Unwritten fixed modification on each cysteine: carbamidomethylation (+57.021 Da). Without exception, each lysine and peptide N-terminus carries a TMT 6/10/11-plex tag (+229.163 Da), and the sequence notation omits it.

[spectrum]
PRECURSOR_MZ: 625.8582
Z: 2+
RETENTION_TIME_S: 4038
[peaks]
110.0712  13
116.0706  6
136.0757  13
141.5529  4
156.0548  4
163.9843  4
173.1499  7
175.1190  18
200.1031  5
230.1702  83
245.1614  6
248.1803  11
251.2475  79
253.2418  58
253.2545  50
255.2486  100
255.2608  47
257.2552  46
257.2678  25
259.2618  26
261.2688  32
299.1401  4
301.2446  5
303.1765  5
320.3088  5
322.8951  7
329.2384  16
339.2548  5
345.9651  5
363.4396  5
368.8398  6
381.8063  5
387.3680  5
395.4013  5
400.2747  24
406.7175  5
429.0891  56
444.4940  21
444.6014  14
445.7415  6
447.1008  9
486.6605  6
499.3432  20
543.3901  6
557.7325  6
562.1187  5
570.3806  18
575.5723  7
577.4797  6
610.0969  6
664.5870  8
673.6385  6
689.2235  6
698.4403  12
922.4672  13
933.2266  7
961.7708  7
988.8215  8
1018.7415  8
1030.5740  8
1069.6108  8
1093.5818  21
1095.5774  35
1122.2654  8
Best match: VAVAQYSQR 90%
Calculated mass: 1249.6982 Da
Precursor error: +2.9 ppm
Explained intensity: 21%
Cleavages seen: 7 of 8
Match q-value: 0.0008
Source protein: Collagen, type VI, alpha 1 (A0A3Q2E7W9)
Protein's organism: Cyprinodon variegatus
Measured neutral mass: 1249.702 Da
Fragment matches: 136.0757: Y immonium, 175.1190: y1, 230.1702: whole tag, 301.2446: a1, 303.1765: y2, 329.2384: b1, 400.2747: b2, 499.3432: b3, 570.3806: b4, 698.4403: b5, 922.4672: y8

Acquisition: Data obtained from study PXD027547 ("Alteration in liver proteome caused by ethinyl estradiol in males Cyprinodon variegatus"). The origin of the sample is Cyprinodon variegatus. The study asks how the synthetic estrogen ethinyl estradiol changes the liver proteome of adult male sheepshead minnow. Fish were exposed to 100 ng/L ethinyl estradiol or a DMSO solvent control for 7 days. Five pools per treatment, each of three fish, were labelled in one TMT10-plex set and split into 8 fractions. Recorded for this sample: run type: fraction series; material: liver; sex: male; TMT mix: 5 ethinyl estradiol 100 ng/L pools and 5 solvent control (DMSO) pools; time: 7 days exposure. Enzyme used for proteolysis: trypsin. Recorded on LTQ Orbitrap Elite.